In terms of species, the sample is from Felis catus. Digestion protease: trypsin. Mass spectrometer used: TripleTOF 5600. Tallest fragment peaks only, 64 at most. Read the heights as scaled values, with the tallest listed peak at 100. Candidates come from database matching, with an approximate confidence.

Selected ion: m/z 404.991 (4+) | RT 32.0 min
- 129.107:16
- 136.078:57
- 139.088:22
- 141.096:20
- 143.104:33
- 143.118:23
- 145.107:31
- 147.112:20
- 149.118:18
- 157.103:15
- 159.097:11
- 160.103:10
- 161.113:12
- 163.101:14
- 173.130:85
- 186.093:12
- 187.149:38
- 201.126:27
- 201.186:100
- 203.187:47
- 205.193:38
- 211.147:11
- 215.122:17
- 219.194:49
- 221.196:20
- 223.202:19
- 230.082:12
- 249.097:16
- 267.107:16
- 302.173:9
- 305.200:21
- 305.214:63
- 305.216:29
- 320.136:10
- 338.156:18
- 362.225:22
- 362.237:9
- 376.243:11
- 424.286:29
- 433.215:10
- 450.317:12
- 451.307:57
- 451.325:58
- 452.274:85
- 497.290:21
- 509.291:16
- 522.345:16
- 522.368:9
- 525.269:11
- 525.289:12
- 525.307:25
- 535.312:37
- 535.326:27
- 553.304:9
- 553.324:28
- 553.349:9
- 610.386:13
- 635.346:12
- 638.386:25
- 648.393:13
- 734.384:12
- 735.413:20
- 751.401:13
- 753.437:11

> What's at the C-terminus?
Residue: lysine (K).

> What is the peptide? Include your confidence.
(itraq8)-FTISIDNAK(itraq8)
Chance of being right: 98%

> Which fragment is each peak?
424.286 is a1, 451.325 is y1, 452.274 is b1, 522.345 is y2, 535.312 is b2-H2O, 553.324 is b2, 648.393 is b3-H2O, 734.384 is y4-NH3, 735.413 is b4-H2O, 753.437 is b4

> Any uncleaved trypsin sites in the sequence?
No missed cleavages.

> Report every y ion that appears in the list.
y1 and y2.

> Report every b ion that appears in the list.
b1, b2 and b4.

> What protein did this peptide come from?
IgH variable region (A0A291NGY3), residues 87 to 95.